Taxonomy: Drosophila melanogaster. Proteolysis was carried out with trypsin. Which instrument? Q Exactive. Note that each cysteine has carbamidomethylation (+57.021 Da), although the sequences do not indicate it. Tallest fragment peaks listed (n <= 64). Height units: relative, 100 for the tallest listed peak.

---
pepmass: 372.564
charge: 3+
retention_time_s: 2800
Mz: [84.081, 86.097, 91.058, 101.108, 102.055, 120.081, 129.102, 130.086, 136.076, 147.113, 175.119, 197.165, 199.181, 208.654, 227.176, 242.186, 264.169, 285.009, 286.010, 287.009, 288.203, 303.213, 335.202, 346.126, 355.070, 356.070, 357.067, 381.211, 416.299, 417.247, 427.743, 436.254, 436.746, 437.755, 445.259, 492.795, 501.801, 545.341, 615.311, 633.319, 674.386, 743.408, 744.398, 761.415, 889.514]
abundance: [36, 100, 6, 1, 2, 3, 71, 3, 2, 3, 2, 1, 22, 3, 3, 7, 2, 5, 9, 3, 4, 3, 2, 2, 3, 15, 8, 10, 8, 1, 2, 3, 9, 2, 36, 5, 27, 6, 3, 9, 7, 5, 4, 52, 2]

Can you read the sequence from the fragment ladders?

The precursor at m/z 372.564, charge 3+, has a neutral mass of 1114.670 Da.

Reading from the C-terminal end, the y series starts at water plus a proton (19.018):
y1 147.113: +128.095 = K
y2 303.213: +156.100 = R
y3 416.299: +113.086 = L/I
y4 545.341: +129.042 = E
y5 674.386: +129.045 = E
y6 761.415: +87.029 = S
y7 889.514: +128.099 = K
Difference between MH+ and the last y ion: 226.16 = maybe L/I + L/I

These singly charged ions give only part of the sequence: <226.16>KSEELRK. Mass does not tell L from I, so L stands for either.

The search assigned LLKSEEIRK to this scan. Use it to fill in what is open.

LL accounts for the 226.16 gap (calc. 226.168).
Peptide mass: 1114.671 Da (calculated).

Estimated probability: 99%
Interpreted peaks: [(86.097, "immonium L/I"), (129.102, "y1-H2O"), (761.415, "y6"), (84.081, "immonium K-NH3"), (445.259, "y7^2+"), (501.801, "y8^2+"), (199.181, "a2"), (381.211, "y6^2+"), (436.746, "y7-NH3^2+"), (416.299, "y3"), (674.386, "y5"), (242.186, "int(LK)"), (545.341, "y4"), (743.408, "y6-H2O"), (492.795, "y8-H2O^2+"), (227.176, "b2"), (303.213, "y2"), (436.254, "y7-H2O^2+"), (130.086, "y1-NH3"), (147.113, "y1"), (208.654, "y3^2+"), (264.169, "y4-H2O^2+"), (889.514, "y7"), (102.055, "immonium E"), (346.126, "int(SEE)"), (101.108, "immonium K")]